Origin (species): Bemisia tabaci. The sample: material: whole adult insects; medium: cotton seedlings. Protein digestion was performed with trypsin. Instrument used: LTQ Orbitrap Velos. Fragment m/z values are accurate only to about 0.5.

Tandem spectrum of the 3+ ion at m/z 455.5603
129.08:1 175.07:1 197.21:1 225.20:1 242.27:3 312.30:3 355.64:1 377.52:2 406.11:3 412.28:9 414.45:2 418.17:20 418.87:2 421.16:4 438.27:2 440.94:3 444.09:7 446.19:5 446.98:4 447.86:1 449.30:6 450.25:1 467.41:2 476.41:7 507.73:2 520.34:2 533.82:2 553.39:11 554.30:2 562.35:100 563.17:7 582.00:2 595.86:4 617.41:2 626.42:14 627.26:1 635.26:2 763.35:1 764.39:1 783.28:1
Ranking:
* IKGDESNTAHHR | 0.99
Precursor error: -0.1 ppm
Source protein: T-complex protein 1 subunit eta (BEMITA_LOCUS10104, A0A9P0G2M0)
Organism: Bemisia tabaci
Measured neutral mass: 1363.659 Da
Residues the ladder does not order: E5-A9
Peak labels:
y10++ 562.35
y11+++ 418.17
y11++ 626.42
y10-H2O++ 553.39
y8++ 476.41
y3 449.30
b11++ 595.86
b2 242.27
y2 312.30
y11-H2O++ 617.41
y9++ 533.82
y3 13C 450.25